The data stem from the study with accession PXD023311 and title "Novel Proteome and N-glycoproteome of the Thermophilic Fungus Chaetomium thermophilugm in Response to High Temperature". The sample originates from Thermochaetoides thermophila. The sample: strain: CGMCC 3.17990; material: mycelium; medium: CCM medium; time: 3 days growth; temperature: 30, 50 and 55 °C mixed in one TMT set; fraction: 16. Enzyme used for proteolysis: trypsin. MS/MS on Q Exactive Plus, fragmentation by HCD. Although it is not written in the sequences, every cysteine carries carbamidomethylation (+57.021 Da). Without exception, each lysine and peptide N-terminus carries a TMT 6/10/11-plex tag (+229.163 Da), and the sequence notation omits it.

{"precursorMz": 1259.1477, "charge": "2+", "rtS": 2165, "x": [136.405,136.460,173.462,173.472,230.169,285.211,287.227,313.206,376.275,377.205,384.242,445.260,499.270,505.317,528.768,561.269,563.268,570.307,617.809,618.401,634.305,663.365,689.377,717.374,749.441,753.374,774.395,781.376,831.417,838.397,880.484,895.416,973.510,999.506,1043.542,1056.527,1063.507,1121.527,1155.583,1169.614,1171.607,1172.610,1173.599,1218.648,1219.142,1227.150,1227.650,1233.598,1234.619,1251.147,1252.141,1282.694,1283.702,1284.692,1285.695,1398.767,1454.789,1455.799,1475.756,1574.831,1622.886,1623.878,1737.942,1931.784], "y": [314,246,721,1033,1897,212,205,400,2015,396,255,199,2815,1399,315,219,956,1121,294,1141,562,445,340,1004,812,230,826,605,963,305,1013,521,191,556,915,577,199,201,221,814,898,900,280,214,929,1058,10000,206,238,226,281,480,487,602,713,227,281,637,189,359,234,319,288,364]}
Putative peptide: M(ox)ADAFGGPAGLLQYMMIEK
How sure: very high
Modifications: oxidation on M1 | Molecular formula: C107[13C]8H183N23[15N]2O31S3 | Precursor error: -3.0 ppm | Share of listed intensity explained: 59% | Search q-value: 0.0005 | Organism: Chaetomium thermophilum | Order taken from the database: A2-D3, P8-A9, G10-L11
Fragment ions:
- 376.28: y1
- 505.32: y2
- 618.40: y3
- 749.44: y4
- 880.48: y5
- 1043.54: y6
- 1171.61: y7
- 1284.69: y8
- 1454.79: y10
- 1622.89: y12
- 377.21: b1
- 563.27: b3
- 634.31: b4
- 781.38: b5
- 838.40: b6
- 895.42: b7
- 1063.51: b9
- 1233.60: b11
- 384.24: b2-CH4SO
- 499.27: b3-CH4SO
- 570.31: b4-CH4SO
- 717.37: b5-CH4SO
- 774.40: b6-CH4SO
- 831.42: b7-CH4SO
- 999.51: b9-CH4SO
- 1056.53: b10-CH4SO
- 1169.61: b11-CH4SO
- 1282.69: b12-CH4SO
- 753.37: a5
- 1227.15: p-CH4SO 2+
- 230.17: whole tag
- 1172.61: y7 isotope
- 1283.70: b12-CH4SO isotope
- 1285.70: y8 isotope
- 1623.88: y12 isotope